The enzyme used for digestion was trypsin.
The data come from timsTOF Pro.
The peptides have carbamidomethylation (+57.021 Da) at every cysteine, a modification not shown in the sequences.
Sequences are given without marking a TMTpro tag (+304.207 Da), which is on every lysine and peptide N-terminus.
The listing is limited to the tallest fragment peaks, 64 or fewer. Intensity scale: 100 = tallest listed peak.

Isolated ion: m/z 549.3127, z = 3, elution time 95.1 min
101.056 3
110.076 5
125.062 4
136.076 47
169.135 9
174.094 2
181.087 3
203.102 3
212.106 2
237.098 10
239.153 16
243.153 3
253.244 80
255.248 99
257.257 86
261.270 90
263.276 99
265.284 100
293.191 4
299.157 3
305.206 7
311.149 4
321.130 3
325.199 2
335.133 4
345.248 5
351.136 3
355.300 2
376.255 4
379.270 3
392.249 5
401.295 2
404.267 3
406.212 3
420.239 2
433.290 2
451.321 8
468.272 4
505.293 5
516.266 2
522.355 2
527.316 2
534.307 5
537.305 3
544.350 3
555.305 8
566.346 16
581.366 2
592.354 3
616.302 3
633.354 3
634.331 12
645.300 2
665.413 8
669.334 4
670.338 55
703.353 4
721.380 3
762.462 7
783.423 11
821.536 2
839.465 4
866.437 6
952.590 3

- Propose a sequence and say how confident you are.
  #1 SYDLTPVDK (secure, 99%)

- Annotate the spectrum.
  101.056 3 unassigned
110.076 5 unassigned
125.062 4 unassigned
136.076 47 imm Y
169.135 9 unassigned
174.094 2 unassigned
181.087 3 unassigned
203.102 3 unassigned
212.106 2 unassigned
237.098 10 unassigned
239.153 16 unassigned
243.153 3 unassigned
253.244 80 unassigned
255.248 99 unassigned
257.257 86 unassigned
261.270 90 unassigned
263.276 99 unassigned
265.284 100 unassigned
293.191 4 unassigned
299.157 3 unassigned
305.206 7 unassigned
311.149 4 unassigned
321.130 3 unassigned
325.199 2 unassigned
335.133 4 unassigned
345.248 5 unassigned
351.136 3 unassigned
355.300 2 unassigned
376.255 4 unassigned
379.270 3 unassigned
392.249 5 b1
401.295 2 unassigned
404.267 3 unassigned
406.212 3 unassigned
420.239 2 unassigned
433.290 2 unassigned
451.321 8 y1
468.272 4 unassigned
505.293 5 unassigned
516.266 2 unassigned
522.355 2 unassigned
527.316 2 a2
534.307 5 unassigned
537.305 3 b2-H2O
544.350 3 unassigned
555.305 8 b2
566.346 16 y2
581.366 2 unassigned
592.354 3 unassigned
616.302 3 unassigned
633.354 3 unassigned
634.331 12 unassigned
645.300 2 unassigned
665.413 8 y3
669.334 4 unassigned
670.338 55 b3
703.353 4 unassigned
721.380 3 unassigned
762.462 7 y4
783.423 11 b4
821.536 2 unassigned
839.465 4 unassigned
866.437 6 unassigned
952.590 3 unassigned

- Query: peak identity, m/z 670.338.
  That's b3 at m/z 670.338, in other words the first 3 residues (SYD), charge 1+.

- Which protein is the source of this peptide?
  Sec1 family domain-containing protein 1 (H671_5g15095, A0A061I230), residues 313 to 321 (not unique: other genes encoding it, 2).